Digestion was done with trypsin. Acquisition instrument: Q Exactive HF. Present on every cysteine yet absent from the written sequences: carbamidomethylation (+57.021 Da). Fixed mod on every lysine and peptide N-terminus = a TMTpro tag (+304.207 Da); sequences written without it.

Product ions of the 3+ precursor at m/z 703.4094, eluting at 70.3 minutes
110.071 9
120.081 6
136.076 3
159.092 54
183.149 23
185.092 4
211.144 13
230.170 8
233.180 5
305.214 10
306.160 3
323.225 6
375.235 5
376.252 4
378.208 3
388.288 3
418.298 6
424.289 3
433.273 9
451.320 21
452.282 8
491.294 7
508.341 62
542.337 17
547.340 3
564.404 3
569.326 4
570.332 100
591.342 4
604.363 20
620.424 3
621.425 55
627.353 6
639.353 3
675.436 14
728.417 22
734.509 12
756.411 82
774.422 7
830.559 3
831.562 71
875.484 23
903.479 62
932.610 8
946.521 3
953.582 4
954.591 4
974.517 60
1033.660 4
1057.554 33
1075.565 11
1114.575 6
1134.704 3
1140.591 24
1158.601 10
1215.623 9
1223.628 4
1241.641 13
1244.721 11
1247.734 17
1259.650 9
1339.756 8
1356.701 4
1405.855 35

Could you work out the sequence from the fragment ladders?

Precursor m/z = 703.4094, charge = 3+, neutral mass = 2107.206 Da.

y ladder, starting at 19.018 for water plus a proton, read from the C-terminus:
y1 451.320: +432.302 = K(+304.21)
y2 508.341: +57.021 = G
y3 621.425: +113.084 = L/I
y4 734.509: +113.084 = L/I
y5 831.562: +97.053 = P
y6 932.610: +101.048 = T
y7 1033.660: +101.050 = T
y8 1134.704: +101.044 = T
The last y ion falls 973.51 short of MH+, which corresponds to unidentified residues

Stepping through the b ions from the N-terminus, beginning from a proton (1.007):
b1 376.252: +375.245 = A with the terminal +304.21
b2 433.273: +57.021 = G
b3 570.332: +137.059 = H
b4 756.411: +186.079 = W
b5 903.479: +147.068 = F
b6 974.517: +71.038 = A
b7 1075.565: +101.048 = T

The peptide matched here is AGHWFATTTPIIGK; its mass is calculated as 2107.208 Da. The ladders do not distinguish L from I.

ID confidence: 99%
Labelled peaks: 451.320 is y1 | 508.341 is y2 | 621.425 is y3 | 734.509 is y4 | 831.562 is y5 | 932.610 is y6 | 1033.660 is y7 | 1134.704 is y8 | 376.252 is b1 | 433.273 is b2 | 570.332 is b3 | 756.411 is b4 | 903.479 is b5 | 974.517 is b6 | 1075.565 is b7 | 1057.554 is b7-H2O | 1158.601 is b8-H2O | 1259.650 is b9-H2O | 1356.701 is b10-H2O | 542.337 is a3 | 728.417 is a4 | 875.484 is a5 | 946.521 is a6 | 183.149 is int PI-CO | 211.144 is int PI | 110.071 is immonium H | 120.081 is immonium F | 159.092 is immonium W | 305.214 is whole tag